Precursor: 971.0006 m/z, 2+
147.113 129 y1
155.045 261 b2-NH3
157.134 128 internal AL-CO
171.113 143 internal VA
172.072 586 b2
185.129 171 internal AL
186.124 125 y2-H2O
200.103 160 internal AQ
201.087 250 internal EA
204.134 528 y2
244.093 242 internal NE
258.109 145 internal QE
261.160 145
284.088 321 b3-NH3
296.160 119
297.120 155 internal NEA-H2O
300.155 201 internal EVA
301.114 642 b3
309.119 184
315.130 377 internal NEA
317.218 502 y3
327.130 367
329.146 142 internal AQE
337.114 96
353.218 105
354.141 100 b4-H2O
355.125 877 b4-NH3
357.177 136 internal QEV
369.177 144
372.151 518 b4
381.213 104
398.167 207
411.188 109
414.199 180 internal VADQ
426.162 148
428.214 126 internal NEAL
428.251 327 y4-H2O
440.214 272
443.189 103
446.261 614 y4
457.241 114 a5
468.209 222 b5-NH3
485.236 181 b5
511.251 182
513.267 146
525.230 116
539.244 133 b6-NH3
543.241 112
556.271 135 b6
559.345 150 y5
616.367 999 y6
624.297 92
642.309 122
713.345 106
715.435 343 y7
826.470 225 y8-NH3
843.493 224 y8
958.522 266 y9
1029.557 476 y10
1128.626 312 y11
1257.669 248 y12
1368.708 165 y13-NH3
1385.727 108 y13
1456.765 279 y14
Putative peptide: GNEALAQEVADQVGIELGK
Probability: 99%
Next best: n/a
Modifications: none
Bonds covered: 17 of 18
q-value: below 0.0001
Protein match: Ribose-phosphate pyrophosphokinase (prs, P65236)
Location: 18-36
Neutral mass: 1939.987 Da

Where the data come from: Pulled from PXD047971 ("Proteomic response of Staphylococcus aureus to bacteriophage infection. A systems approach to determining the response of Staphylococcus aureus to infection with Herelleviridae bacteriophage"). The sample derives from Staphylococcus aureus. Sample conditions: strain: SA191REV (sequence type 239); material: cells; medium: LB. Peptides were produced with trypsin as the protease. Analysis was carried out on Q Exactive HF.